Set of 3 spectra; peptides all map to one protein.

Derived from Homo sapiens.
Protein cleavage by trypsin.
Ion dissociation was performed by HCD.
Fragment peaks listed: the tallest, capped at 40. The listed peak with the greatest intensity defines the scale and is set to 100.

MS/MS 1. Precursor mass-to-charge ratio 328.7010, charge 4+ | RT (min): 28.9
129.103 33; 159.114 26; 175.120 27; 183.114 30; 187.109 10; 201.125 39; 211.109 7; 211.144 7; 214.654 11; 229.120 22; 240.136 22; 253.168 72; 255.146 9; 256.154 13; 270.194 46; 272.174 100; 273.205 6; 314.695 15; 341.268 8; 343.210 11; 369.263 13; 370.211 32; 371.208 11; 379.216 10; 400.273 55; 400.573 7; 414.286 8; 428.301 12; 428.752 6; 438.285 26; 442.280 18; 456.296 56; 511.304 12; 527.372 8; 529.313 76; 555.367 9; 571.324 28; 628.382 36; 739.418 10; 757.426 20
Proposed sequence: IRVSVEVEKPR
Probability: 0.99
Assignments:
* 159.114 = int VS-CO
* 175.120 = y1
* 187.109 = int VS
* 201.125 = int VE-CO
* 211.109 = int VE-H2O
* 229.120 = int VE
* 253.168 = b2-NH3
* 255.146 = y2-NH3
* 256.154 = y4-H2O++
* 270.194 = b2
* 272.174 = y2
* 314.695 = y5++
* 341.268 = a3
* 343.210 = int RVS
* 369.263 = b3
* 370.211 = y6-H2O++
* 379.216 = y6++
* 400.273 = y3
* 428.301 = a4
* 428.752 = y7++
* 438.285 = b4-H2O
* 442.280 = int RVSV
* 456.296 = b4
* 511.304 = y4-H2O
* 527.372 = a5
* 529.313 = y4
* 555.367 = b5
* 628.382 = y5
* 739.418 = y6-H2O
* 757.426 = y6

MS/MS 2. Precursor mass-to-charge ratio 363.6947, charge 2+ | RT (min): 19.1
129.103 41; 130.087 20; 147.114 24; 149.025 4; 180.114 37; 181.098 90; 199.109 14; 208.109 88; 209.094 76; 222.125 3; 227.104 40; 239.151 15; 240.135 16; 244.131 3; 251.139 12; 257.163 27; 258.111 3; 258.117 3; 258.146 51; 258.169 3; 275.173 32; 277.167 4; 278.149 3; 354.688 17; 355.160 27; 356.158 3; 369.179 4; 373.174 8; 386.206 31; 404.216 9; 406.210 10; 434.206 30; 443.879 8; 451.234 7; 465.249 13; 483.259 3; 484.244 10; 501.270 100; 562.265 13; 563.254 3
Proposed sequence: QPPEQK
Probability: 0.98
Assignments:
* 129.103 = y1-H2O
* 130.087 = y1-NH3
* 147.114 = y1
* 199.109 = int PE-CO
* 208.109 = b2-H2O
* 209.094 = b2-NH3
* 227.104 = int PE
* 251.139 = y4++
* 257.163 = y2-H2O
* 258.111 = int EQ
* 258.146 = y2-NH3
* 275.173 = y2
* 354.688 = p-H2O++
* 386.206 = y3-H2O
* 404.216 = y3
* 434.206 = b4-H2O
* 483.259 = y4-H2O
* 484.244 = y4-NH3
* 501.270 = y4
* 562.265 = b5-H2O
* 563.254 = b5-NH3

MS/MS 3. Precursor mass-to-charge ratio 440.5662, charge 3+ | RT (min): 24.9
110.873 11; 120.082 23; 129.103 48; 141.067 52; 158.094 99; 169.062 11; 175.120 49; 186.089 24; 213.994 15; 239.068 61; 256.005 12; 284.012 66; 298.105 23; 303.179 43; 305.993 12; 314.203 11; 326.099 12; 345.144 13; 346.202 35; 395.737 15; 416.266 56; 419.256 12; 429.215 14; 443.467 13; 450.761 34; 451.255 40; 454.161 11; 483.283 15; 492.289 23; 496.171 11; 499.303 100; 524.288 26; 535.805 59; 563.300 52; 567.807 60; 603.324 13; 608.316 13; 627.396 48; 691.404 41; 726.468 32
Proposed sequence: NASEQVKM(ox)LQR
Probability: 0.99
Assignments:
* 158.094 = a2
* 169.062 = b2-NH3
* 175.120 = y1
* 186.089 = b2
* 303.179 = y2
* 314.203 = y5-CH4SO++
* 345.144 = int SEQ
* 346.202 = y5++
* 395.737 = y6++
* 416.266 = y3
* 451.255 = y7-NH3++
* 492.289 = y8-CH4SO++
* 499.303 = y4-CH4SO
* 524.288 = y8++
* 535.805 = y9-CH4SO++
* 563.300 = y4
* 567.807 = y9++
* 603.324 = y10++
* 627.396 = y5-CH4SO
* 691.404 = y5
* 726.468 = y6-CH4SO

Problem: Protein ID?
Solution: Ketohexokinase (KHK, P50053).

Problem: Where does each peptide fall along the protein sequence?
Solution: NASEQVKMLQR (142-152), QPPEQK (160-165), IRVSVEVEKPR (166-176).

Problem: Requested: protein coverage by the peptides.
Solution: The peptides cover 28 of the 298 residues, i.e. 9%.